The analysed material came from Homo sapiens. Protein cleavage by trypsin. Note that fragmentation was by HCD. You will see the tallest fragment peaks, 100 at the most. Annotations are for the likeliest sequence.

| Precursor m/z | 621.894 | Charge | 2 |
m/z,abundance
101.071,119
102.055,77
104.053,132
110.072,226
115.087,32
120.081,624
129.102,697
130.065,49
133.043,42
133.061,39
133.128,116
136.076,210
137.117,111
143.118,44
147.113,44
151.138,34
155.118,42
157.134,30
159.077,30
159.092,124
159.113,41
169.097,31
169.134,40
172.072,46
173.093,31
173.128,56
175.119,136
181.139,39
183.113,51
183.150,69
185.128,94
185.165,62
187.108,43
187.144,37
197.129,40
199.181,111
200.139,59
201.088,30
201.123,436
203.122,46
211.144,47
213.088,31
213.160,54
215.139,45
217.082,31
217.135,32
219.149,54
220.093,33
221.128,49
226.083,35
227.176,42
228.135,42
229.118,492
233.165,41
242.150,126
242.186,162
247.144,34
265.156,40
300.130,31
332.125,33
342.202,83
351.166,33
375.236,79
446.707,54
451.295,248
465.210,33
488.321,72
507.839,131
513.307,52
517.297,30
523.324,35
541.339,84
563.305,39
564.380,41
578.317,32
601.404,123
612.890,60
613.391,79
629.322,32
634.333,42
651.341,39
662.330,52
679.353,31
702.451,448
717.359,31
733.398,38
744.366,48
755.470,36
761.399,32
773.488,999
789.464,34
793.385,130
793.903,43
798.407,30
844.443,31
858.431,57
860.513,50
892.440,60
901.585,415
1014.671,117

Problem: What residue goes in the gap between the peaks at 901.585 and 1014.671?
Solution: The spacing of 113.086 matches leucine or isoleucine (L/I), whose residue mass is 113.084.

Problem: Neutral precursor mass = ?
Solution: 1241.773 Da. Working: subtract the proton mass 1.00728 from the m/z, then multiply by 2.

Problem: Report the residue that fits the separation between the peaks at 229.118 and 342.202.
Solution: It works out to 113.084, which fits leucine or isoleucine (L/I) (residue mass 113.084).

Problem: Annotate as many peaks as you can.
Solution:
* 173.093 = AT internal
* 175.119 = y1
* 187.144 = TL-CO internal
* 197.129 = TL-H2O internal
* 199.181 = LL-CO internal
* 200.139 = KA internal
* 201.123 = a2
* 215.139 = TL internal
* 227.176 = LL internal
* 229.118 = b2
* 242.186 = LK internal
* 342.202 = b3
* 375.236 = y3
* 451.295 = y8(2+)
* 488.321 = y4
* 507.839 = y9(2+)
* 523.324 = b5-H2O
* 541.339 = b5
* 564.380 = y10(2+)
* 601.404 = y5
* 612.890 = prec-H2O(2+)
* 613.391 = prec-H2O(2+) isotope
* 702.451 = y6
* 755.470 = b7
* 773.488 = y7
* 901.585 = y8
* 1014.671 = y9

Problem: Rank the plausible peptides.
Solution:
  DLLKATLLSLR	99%